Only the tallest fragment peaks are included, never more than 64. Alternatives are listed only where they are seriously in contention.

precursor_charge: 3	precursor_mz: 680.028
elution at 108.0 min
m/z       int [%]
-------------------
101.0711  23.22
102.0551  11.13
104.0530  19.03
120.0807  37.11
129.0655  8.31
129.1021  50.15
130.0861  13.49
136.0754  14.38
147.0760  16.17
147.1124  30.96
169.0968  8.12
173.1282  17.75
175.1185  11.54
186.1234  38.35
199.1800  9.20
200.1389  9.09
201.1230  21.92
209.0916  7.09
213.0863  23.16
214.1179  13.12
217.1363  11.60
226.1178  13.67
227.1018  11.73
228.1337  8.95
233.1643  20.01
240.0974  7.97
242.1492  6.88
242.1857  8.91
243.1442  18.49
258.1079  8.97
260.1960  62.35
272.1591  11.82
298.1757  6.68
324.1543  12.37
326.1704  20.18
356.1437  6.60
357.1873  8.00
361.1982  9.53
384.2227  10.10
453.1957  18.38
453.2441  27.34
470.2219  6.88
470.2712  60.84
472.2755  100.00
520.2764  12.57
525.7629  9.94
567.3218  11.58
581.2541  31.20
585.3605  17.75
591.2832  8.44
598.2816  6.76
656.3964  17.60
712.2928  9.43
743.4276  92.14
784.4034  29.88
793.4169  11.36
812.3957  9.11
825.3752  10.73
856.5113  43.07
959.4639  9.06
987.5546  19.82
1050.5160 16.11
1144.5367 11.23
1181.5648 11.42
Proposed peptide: NKNLPPEEQMISALPDIK with an M+1 precursor (0.90)
Modified residues: none
Chemical formula: C89H149N23O29S
Cleavages seen: 13 of 17
Taxon: Homo sapiens
Measured neutral mass: 2037.062 Da (M+1 peak)
Fragment assignments: 101.0711 = Q immonium, 102.0551 = E immonium, 104.0530 = M immonium, 129.1021 = y1-18, 130.0861 = y1-17, 147.1124 = y1, 173.1282 = IS-28 internal, 200.1389 = NL-28 internal, 201.1230 = IS internal, 209.0916 = PE-18 internal, 213.0863 = PD internal, 226.1178 = b2-17, 227.1018 = PE internal, 228.1337 = NL internal, 240.0974 = EQ-18 internal, 242.1857 = y2-18, 243.1442 = b2, 258.1079 = EQ internal, 260.1960 = y2, 272.1591 = ISA internal, 324.1543 = PPE internal, 326.1704 = LPD internal, 356.1437 = PEE internal, 357.1873 = b3, 453.1957 = PPEE internal, 453.2441 = b4-17, 470.2712 = b4, 472.2755 = y4, 525.7629 = b9^2, 567.3218 = b5, 581.2541 = PPEEQ internal, 585.3605 = y5, 591.2832 = b10^2, 656.3964 = y6, 712.2928 = PPEEQM internal, 743.4276 = y7, 784.4034 = y14^2, 793.4169 = b7, 856.5113 = y8, 987.5546 = y9, 1050.5160 = b9, 1181.5648 = b10

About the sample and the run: Derived from Homo sapiens. The sample: method: strong cation exchange fractionation; extract: strong cation exchange peptide fraction; fraction: SCX fraction 5. enzyme=trypsin. The data were collected using HCD fragmentation.